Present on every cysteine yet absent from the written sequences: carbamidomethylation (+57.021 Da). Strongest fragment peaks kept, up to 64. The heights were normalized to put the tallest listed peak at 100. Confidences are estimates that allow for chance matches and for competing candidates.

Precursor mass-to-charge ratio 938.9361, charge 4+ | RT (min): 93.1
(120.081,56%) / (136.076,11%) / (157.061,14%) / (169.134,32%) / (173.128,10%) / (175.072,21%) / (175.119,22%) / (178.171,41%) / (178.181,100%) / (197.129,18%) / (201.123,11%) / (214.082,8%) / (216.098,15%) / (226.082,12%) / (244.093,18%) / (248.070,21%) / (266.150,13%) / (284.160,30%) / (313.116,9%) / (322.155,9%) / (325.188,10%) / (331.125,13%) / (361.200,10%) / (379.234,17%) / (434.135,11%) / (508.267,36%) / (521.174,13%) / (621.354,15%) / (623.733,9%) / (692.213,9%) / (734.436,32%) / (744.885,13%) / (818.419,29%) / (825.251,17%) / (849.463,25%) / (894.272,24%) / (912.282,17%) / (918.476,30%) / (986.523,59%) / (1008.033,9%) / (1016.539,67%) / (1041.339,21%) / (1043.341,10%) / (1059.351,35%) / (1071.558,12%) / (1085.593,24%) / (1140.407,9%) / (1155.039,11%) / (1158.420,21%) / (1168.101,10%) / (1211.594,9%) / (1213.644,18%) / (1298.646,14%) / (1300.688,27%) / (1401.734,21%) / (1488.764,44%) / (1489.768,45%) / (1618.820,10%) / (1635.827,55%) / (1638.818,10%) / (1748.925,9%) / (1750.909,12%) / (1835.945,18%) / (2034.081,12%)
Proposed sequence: SCGSSCADSFVSSSSSQPVSIFSTSQVHDLIFWR
Confidence: highly likely
Also possible: none
Formula: C161H242N44O56S2 | Monoisotopic mass: 3751.6883 Da | Intensity explained: 74% | Precursor neutral mass: 3751.715 Da | Residues whose order the peaks leave open: S1-C2, G3-D8, S12-Q17, P18-V19
Assignments: 120.081 (immonium F); 157.061 (SS-H2O internal); 169.134 (PV-CO internal); 173.128 (SI-CO internal); 175.072 (SS internal); 175.119 (y1); 197.129 (PV internal); 201.123 (SI internal); 216.098 (SQ internal); 248.070 (b2); 266.150 (PVS-H2O internal); 284.160 (PVS internal); 325.188 (QPV internal); 361.200 (y2); 434.135 (SCAD internal); 508.267 (y3); 621.354 (y4); 692.213 (b7-H2O); 734.436 (y5); 744.885 (y12++); 818.419 (y13++); 825.251 (b8); 849.463 (y6); 894.272 (b9-H2O); 912.282 (b9); 918.476 (y15++); 986.523 (y7); 1008.033 (y17-NH3++); 1016.539 (y17++); 1041.339 (b10-H2O); 1059.351 (b10); 1071.558 (y18-H2O++); 1085.593 (y8); 1140.407 (b11-H2O); 1158.420 (b11); 1213.644 (y9); 1300.688 (y10); 1401.734 (y11); 1488.764 (y12); 1489.768 (y12 isotope); 1635.827 (y13); 1748.925 (y14); 1835.945 (y15)

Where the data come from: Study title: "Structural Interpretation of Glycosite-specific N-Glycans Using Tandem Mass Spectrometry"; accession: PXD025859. Recorded for this sample: organism: Mus musculus; material: brain; treatment: untreated; extract: MAX glycopeptide enrichment. Proteolysis was carried out with trypsin. MS instrument: Orbitrap Fusion Lumos | fragmentation: HCD.